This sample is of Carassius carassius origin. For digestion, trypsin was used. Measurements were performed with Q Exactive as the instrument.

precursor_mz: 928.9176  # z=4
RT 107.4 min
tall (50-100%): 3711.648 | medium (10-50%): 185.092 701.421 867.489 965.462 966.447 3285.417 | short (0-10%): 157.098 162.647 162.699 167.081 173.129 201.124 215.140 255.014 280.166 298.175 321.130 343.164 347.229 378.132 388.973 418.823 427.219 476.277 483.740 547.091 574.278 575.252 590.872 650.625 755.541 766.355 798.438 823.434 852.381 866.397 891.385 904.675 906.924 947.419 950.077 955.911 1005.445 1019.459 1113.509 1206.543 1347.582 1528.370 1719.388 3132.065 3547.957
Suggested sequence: PSIEFDDSKPSWADQVEEEGDEGSLPS[+79.9663]PKETVK (99%)
Modifications: phosphorylation on S27
Molecular formula: C157H239N38O64P
Intensity explained: 50%
Bond coverage: 14 of 32
Observed mass: 3711.641 Da
Matched peaks:
a2 157.098
b2-H2O 167.081
internal SI-CO 173.129
b2 185.092
internal SI 201.124
b3-H2O 280.166
b3 298.175
internal DQV 343.164
y3 347.229
internal FDD 378.132
b4 427.219
y4 476.277
b5 574.278
y6 701.421
b15^2 852.381
y23^3 866.397
y8-H3PO4 867.489
b8 891.385
y17-H3PO4^2 906.924
y17-NH3^2 947.419
y17^2 955.911
y8 965.462
b17^2 966.447
y18^2 1005.445
b9 1019.459
y21-H3PO4^2 1113.509
y22-H3PO4^2 1206.543
y24^2 1347.582